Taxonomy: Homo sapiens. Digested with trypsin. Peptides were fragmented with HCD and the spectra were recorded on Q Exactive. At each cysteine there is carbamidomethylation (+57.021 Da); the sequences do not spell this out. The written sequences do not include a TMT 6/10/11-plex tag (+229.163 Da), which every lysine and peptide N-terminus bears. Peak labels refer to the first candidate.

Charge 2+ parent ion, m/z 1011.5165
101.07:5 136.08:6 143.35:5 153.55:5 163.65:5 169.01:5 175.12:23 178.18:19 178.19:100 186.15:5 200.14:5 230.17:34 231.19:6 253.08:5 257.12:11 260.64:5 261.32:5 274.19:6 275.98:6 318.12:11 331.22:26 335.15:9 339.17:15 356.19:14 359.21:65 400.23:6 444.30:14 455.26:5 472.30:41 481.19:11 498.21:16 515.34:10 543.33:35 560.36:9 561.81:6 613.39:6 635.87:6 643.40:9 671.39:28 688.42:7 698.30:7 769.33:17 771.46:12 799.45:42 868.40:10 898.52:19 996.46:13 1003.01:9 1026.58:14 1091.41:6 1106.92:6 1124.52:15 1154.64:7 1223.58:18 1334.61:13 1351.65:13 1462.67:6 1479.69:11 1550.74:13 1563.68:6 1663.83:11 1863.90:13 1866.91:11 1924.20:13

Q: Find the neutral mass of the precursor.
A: Subtract 1.00728 from the m/z and multiply the result by 2: 2021.018 Da.

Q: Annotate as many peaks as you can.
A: [(175.12, "y1 +R"), (335.15, "y2 +C"), (498.21, "y3 +Y"), (698.30, "y5 +AE"), (769.33, "y6 +A"), (868.40, "y7 +V"), (996.46, "y8 +Q"), (1124.52, "y9 +Q"), (1223.58, "y10 +V"), (1351.65, "y11 +Q"), (1479.69, "y12 +Q"), (1550.74, "y13 +A"), (1663.83, "y14 +L"), (359.21, "b1 +E"), (472.30, "b2 +L"), (543.33, "b3 +A"), (671.39, "b4 +Q"), (799.45, "b5 +Q"), (898.52, "b6 +V"), (1026.58, "b7 +Q"), (1154.64, "b8 +Q"), (318.12, "y2-NH3"), (481.19, "y3-NH3"), (1334.61, "y11-NH3"), (1462.67, "y12-NH3"), (331.22, "a1"), (444.30, "a2"), (515.34, "a3"), (643.40, "a4"), (771.46, "a5"), (1003.01, "p-NH3 2+"), (257.12, "int. QQ"), (356.19, "int. QQV"), (455.26, "int. VQQV"), (101.07, "imm Q"), (136.08, "imm Y"), (230.17, "intact tag")]

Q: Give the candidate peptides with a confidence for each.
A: ELAQQVQQVAAEYCR
Match confidence: 99%
Other candidates: none

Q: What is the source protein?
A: Probable ATP-dependent RNA helicase DDX5 (DDX5, P17844), residues 178 to 192.